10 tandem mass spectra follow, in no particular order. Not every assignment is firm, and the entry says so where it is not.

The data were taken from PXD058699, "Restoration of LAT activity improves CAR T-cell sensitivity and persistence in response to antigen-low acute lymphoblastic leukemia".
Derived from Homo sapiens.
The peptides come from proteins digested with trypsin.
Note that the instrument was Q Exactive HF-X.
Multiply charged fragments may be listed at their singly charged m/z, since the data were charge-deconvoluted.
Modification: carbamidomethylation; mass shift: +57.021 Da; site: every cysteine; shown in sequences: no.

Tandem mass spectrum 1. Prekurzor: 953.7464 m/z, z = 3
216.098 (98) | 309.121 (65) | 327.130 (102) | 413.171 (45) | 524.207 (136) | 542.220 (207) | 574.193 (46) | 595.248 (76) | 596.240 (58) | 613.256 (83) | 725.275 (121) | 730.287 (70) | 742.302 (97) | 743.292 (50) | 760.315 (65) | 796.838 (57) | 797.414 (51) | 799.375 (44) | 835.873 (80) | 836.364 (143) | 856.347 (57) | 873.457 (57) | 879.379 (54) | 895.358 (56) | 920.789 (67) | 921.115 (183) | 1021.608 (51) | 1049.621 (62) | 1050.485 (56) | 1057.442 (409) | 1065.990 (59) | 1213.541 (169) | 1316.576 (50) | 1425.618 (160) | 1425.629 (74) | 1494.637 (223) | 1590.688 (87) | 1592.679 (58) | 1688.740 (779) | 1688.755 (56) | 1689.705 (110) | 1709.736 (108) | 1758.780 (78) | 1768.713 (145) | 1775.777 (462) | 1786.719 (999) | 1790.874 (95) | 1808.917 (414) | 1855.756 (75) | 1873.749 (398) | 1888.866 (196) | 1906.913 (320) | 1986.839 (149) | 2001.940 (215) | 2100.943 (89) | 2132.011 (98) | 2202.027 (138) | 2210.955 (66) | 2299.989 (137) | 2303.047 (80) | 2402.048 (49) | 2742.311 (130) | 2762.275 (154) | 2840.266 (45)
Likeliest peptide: ESQNTAEIISPPS[+79.9663]PDRPPHSQTSGSC, good
Precursor error: -0.2 ppm
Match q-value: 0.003
Specificity: one end was not made by the enzyme
What each peak is: 216.098 int(SQ); 327.130 b3-H2O+; 542.220 b5-H2O+; 574.193 int(PPS[+79.9663]PD); 613.256 b6-H2O+; 742.302 b7-H2O+; 743.292 b7-NH3+; 760.315 b7+; 1057.442 y10+; 1065.990 y20-H3PO4++; 1213.541 y11+; 1425.618 y13+; 1494.637 y14-H3PO4+; 1688.740 y16-H3PO4+; 1768.713 y16-H2O+; 1775.777 y17-H3PO4+; 1786.719 y16+; 1855.756 y17-H2O+; 1873.749 y17+; 1888.866 y18-H3PO4+; 1986.839 y18+; 2001.940 y19-H3PO4+; 2202.027 y21-H3PO4+; 2210.955 y20-H2O+; 2299.989 y21+; 2303.047 y22-H3PO4+

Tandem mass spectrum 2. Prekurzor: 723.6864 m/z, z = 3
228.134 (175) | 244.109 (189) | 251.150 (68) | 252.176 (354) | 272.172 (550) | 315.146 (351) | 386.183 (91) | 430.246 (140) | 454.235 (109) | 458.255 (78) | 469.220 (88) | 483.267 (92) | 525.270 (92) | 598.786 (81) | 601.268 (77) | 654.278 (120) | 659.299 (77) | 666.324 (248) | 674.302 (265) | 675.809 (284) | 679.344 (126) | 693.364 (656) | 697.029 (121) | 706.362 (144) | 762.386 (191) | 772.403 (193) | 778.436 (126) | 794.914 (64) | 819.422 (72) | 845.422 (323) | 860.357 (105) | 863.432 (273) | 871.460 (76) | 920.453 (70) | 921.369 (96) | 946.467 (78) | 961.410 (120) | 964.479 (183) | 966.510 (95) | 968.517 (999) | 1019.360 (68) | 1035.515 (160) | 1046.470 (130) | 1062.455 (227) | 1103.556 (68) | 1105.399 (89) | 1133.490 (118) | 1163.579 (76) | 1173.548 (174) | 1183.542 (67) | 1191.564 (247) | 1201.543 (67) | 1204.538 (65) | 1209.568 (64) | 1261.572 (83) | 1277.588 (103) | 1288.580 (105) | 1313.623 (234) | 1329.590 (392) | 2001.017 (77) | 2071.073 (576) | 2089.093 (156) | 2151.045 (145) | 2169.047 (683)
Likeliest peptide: VGSRT[+79.9663]PVEASHPVENASVPR, tentative; VGS[+79.9663]RTPVEASHPVENASVPR, tentative
Same sequence; the site is what is uncertain.
What each peak is (best match): 272.172 y2+; 483.267 b5-H3PO4+; 601.268 b11++; 772.403 y7+; 794.914 y15++; 871.460 y8+; 966.510 b10-H3PO4+; 968.517 y9+; 1046.470 b10-H2O+; 1103.556 b11-H3PO4+; 1173.548 a11+; 1183.542 b11-H2O+; 1201.543 b11+; 2169.047 p+

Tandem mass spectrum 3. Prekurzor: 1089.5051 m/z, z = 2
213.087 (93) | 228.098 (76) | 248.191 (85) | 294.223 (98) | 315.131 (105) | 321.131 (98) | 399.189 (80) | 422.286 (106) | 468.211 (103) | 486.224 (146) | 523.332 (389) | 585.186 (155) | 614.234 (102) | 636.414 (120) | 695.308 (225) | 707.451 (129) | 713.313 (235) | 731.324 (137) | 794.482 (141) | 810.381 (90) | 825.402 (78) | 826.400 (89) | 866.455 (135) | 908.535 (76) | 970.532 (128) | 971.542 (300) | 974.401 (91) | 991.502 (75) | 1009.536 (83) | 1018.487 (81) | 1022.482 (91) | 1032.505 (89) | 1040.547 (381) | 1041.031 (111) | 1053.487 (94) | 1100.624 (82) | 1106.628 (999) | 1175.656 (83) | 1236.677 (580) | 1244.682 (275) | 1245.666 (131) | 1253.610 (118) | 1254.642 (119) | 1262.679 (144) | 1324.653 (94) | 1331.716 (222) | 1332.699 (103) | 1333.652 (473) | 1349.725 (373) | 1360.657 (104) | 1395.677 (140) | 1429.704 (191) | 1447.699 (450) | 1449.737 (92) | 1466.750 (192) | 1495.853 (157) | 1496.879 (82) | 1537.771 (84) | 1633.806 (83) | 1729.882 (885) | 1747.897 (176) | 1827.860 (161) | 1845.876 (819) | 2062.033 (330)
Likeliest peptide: EQGTESRSSTPLPTISSSAEN, speculative
What each peak is: 315.131 b3+; 614.234 b6-H2O+; 1018.487 y10+; 1633.806 y16+; 1827.860 b18-H2O+; 1845.876 b18+

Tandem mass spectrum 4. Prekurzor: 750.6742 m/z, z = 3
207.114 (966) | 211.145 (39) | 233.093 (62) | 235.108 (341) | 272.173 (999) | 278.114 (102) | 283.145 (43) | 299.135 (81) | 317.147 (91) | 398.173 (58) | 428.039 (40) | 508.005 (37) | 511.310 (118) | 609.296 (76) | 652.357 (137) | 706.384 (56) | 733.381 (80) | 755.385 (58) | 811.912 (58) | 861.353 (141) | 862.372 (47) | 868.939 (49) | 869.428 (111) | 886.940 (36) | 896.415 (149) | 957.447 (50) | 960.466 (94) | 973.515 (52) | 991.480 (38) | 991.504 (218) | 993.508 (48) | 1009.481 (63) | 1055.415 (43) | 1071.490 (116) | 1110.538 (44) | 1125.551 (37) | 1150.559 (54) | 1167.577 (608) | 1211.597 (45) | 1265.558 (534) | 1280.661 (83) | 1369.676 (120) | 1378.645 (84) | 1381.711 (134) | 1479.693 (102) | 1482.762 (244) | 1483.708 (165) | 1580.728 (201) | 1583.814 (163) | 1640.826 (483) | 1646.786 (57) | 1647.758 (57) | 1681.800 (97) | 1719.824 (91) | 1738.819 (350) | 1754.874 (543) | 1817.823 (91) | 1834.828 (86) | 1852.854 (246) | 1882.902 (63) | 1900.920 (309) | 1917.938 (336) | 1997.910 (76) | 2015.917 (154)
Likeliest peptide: SFYNGTTTLPISDEDRT[+79.9663]PR, firm
Precursor error: +0.3 ppm
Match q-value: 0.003
Specificity: one end was not made by the enzyme
What each peak is: 207.114 a2+; 211.145 int(LP); 235.108 b2+; 272.173 y2+; 278.114 int(YN); 398.173 b3+; 511.310 y4-H3PO4+; 609.296 y4+; 755.385 y6-H3PO4+; 957.447 y8-H3PO4+; 1055.415 y8+; 1167.577 y10-H3PO4+; 1265.558 y10+; 1280.661 y11-H3PO4+; 1378.645 y11+; 1381.711 y12-H3PO4+; 1479.693 y12+; 1482.762 y13-H3PO4+; 1580.728 y13+; 1583.814 y14-H3PO4+; 1640.826 y15-H3PO4+; 1681.800 y14+; 1738.819 y15+; 1754.874 y16-H3PO4+; 1834.828 y16-H2O+; 1852.854 y16+; 1917.938 y17-H3PO4+; 1997.910 y17-H2O+; 2015.917 y17+

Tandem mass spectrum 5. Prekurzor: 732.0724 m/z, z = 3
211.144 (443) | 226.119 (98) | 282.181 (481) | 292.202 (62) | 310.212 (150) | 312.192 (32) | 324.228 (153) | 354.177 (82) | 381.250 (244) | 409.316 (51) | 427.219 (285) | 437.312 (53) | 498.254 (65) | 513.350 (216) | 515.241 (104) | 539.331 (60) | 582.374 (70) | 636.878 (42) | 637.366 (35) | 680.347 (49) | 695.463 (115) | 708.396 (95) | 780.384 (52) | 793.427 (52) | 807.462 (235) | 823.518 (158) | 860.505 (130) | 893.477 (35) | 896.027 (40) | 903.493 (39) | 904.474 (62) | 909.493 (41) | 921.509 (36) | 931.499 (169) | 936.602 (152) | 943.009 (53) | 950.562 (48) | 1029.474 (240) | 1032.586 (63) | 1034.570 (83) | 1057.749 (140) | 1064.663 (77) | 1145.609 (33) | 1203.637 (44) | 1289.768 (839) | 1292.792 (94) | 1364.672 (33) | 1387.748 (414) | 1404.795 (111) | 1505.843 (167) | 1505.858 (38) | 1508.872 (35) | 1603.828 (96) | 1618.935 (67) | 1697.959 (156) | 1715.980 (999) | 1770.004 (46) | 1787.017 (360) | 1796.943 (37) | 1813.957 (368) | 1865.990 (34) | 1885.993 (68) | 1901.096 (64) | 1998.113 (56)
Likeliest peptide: IPPALFYKETYLGPNEVLK at M+2, speculative
What each peak is: 211.144 b2+; 943.009 y16++; 1032.586 y9+; 1796.943 y15-NH3+; 1813.957 y15+

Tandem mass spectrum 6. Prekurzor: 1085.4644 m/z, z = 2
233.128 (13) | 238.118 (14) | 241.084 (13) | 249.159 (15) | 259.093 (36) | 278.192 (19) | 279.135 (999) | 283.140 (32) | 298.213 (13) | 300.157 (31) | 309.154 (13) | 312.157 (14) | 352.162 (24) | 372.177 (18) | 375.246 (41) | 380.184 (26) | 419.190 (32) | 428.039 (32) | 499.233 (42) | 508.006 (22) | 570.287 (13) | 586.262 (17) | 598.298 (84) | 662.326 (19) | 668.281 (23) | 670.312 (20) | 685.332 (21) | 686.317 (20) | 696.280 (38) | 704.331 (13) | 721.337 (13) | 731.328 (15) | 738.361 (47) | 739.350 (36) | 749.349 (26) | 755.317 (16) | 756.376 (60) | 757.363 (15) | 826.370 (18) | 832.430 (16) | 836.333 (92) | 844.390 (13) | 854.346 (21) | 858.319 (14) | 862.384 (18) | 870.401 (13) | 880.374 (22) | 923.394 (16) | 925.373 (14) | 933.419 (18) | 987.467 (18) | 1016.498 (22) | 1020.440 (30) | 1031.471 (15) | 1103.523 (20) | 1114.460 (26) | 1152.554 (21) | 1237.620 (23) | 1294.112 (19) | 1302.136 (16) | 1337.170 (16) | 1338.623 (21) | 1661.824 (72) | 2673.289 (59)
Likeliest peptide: LADFGSASMAS[+79.9663]PANSFVGTPY, tentative; LADFGSASMASPANS[+79.9663]FVGTPY, tentative
Same sequence; the site is what is uncertain.
What each peak is (best match): 279.135 y2+; 283.140 int(PAN); 300.157 b3+; 380.184 y3+; 419.190 y4-H2O+; 749.349 b8+; 862.384 b9-H2O+; 933.419 b10-H2O+; 1020.440 b11-H3PO4+

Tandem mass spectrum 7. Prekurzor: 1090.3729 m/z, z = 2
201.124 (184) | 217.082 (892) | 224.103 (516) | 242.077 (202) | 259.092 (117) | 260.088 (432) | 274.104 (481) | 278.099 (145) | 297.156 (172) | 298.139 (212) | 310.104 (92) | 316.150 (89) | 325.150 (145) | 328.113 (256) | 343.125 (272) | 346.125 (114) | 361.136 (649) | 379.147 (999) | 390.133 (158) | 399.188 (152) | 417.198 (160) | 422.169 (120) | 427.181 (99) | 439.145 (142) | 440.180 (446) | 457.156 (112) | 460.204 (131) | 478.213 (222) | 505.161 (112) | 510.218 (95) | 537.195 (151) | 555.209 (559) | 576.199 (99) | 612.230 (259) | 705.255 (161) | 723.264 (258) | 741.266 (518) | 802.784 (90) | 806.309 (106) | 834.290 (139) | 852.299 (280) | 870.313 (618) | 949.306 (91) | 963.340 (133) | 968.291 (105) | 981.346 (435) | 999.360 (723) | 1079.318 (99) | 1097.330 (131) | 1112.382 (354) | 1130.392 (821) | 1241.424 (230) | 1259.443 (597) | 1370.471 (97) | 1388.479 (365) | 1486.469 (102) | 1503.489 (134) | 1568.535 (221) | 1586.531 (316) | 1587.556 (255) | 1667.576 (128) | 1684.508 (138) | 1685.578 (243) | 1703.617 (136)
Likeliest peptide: S[+79.9663]GPTDDGEEEMEEDTVTN[+0.9840]GS, good
Precursor error: +0.2 ppm
What each peak is: 201.124 int(TV); 217.082 int(TD); 224.103 b3-H3PO4+; 259.092 int(EE); 260.088 y3-H2O+; 274.104 int(TN[+0.9840]G); 278.099 y3+; 298.139 int(DTV-H2O); 316.150 int(DTV); 325.150 b4-H3PO4+; 328.113 int(EDT-H2O); 346.125 int(EDT); 361.136 y4-H2O+; 379.147 y4+; 390.133 int(EEM); 417.198 int(DTVT); 440.180 b5-H3PO4+; 460.204 y5-H2O+; 478.213 y5+; 505.161 int(MEED); 555.209 b6-H3PO4+; 612.230 b7-H3PO4+; 741.266 b8-H3PO4+; 806.309 y8-NH3+; 870.313 b9-H3PO4+; 968.291 b9+; 999.360 b10-H3PO4+; 1079.318 b10-H2O+; 1097.330 b10+; 1130.392 b11-H3PO4+; 1259.443 b12-H3PO4+; 1388.479 b13-H3PO4+; 1486.469 b13+; 1684.508 b15-H2O+; 1703.617 b16-H3PO4+

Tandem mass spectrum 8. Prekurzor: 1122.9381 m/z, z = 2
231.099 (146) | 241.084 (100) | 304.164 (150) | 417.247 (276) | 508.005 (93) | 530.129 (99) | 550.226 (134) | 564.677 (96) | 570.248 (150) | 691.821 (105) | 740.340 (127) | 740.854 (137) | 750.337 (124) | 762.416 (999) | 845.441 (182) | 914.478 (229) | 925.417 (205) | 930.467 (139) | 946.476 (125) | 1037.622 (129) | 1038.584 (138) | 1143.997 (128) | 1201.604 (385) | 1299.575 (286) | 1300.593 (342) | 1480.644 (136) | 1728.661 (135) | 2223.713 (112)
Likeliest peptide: TVDS[+79.9663]QGPT[+79.9663]PVCT[+79.9663]PTFLER, tentative; T[+79.9663]VDSQGPT[+79.9663]PVCT[+79.9663]PTFLER, tentative
Same sequence; the site is what is uncertain.
What each peak is (best match): 304.164 y2+; 417.247 y3+; 570.248 b6-H3PO4+; 691.821 y11-H3PO4++; 740.340 y12-H3PO4++; 762.416 y6+; 845.441 y7-H3PO4+; 925.417 y7-H2O+; 1201.604 y10-H3PO4+; 1299.575 y10+

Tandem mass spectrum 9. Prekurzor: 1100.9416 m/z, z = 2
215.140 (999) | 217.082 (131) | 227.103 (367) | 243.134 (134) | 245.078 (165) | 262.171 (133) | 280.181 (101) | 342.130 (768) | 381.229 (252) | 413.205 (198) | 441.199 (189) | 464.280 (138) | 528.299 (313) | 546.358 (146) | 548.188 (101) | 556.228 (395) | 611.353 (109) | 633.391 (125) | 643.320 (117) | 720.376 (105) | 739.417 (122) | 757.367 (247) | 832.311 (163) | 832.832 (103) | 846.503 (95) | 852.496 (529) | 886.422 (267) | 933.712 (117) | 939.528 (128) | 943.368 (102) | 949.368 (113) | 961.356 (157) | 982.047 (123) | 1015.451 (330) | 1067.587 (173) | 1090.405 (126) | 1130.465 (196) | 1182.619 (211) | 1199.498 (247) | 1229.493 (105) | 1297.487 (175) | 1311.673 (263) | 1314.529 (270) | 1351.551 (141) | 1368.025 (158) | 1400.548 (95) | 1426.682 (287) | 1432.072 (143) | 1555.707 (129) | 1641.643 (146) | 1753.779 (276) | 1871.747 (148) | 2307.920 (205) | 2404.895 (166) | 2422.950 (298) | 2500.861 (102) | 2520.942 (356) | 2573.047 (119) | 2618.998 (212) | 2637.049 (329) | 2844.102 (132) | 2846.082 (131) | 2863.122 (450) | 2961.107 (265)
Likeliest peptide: unidentified

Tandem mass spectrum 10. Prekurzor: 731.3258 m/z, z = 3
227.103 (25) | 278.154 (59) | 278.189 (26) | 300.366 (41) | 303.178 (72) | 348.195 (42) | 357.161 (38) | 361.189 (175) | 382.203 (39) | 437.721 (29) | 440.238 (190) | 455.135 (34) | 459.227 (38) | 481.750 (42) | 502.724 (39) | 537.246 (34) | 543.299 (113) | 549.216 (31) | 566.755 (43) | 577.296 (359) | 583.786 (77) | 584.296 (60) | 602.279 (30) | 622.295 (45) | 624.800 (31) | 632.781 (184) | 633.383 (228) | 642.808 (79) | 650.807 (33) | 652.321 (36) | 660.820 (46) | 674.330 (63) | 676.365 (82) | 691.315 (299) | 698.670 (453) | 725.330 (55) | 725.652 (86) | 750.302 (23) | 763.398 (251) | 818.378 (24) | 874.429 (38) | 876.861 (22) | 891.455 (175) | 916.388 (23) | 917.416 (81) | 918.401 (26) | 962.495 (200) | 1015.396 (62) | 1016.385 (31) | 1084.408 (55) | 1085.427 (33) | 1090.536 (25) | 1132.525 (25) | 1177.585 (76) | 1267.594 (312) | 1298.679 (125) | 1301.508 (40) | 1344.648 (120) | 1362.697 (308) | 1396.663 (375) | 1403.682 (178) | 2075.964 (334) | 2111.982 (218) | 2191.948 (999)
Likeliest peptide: TSNRYS[+79.9663]PESQAQSVHHQR, firm
Precursor error: -0.0 ppm
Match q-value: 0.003
What each peak is: 227.103 int(PE); 303.178 y2+; 382.203 y6++; 437.721 y7-NH3++; 440.238 y3+; 459.227 b4+; 481.750 y8++; 502.724 b9-H3PO4++; 566.755 b10-H3PO4++; 577.296 y4+; 602.279 b11-H3PO4++; 622.295 b5+; 676.365 y5+; 691.315 b6-H3PO4+; 698.670 p-H3PO4+++; 725.330 p-H2O+++; 725.652 p-NH3+++; 750.302 b13-NH3++; 763.398 y6+; 818.378 y14-H3PO4++; 874.429 y7-NH3+; 891.455 y7+; 917.416 b8-H3PO4+; 962.495 y8+; 1015.396 b8+; 1084.408 b9-H2O+; 1177.585 y10+; 1301.508 b11+; 1403.682 y12+